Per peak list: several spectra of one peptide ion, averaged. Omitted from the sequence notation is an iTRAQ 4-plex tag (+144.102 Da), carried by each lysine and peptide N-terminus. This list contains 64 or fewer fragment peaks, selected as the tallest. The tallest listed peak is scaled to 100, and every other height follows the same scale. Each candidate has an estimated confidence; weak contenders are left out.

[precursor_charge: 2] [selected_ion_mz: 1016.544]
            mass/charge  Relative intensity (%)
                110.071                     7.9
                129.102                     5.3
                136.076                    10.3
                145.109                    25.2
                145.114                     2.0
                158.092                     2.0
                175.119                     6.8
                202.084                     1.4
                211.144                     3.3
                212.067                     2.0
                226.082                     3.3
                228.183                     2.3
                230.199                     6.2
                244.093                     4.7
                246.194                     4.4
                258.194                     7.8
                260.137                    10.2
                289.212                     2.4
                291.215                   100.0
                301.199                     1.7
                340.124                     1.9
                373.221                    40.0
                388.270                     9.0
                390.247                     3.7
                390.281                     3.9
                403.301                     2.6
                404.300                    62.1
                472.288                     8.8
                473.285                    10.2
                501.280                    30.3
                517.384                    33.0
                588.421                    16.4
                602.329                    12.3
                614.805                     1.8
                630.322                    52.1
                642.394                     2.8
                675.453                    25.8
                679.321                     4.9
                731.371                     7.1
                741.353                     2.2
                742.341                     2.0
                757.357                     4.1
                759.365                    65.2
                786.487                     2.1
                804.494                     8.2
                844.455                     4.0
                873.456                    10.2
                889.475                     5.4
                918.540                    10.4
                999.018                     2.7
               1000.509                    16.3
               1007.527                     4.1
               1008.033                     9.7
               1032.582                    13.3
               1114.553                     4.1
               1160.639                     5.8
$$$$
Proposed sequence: IDQEELQNNESALIK
Assignment confidence: confident
Elemental formula: C81[13C]6H146N22[15N]2O31 | Matched intensity: 81% | Backbone bonds with an ion: 14 of 14
Fragment assignments:
| m/z | ion |
|---|---|
| 291.215 | y1 |
| 759.365 | b5 |
| 404.300 | y2 |
| 630.322 | b4 |
| 373.221 | b2 |
| 517.384 | y3 |
| 501.280 | b3 |
| 675.453 | y5 |
| 145.109 | tag ion |
| 588.421 | y4 |
| 1000.509 | b7 |
| 1032.582 | y8 |
| 602.329 | a4 |
| 918.540 | y7 |
| 473.285 | a3 |
| 1008.033 | p-NH3(2+) |
| 804.494 | y6 |
| 258.194 | b1 |
| 731.371 | a5 |
| 230.199 | a1 |
| 1160.639 | y9 |
| 244.093 | internal DQ |
| 1114.553 | b8 |
| 741.353 | b5-H2O |
| 786.487 | y6-H2O |
| 742.341 | b5-NH3 |

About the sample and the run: Taxon: Plasmodium falciparum. The fragments were produced by HCD.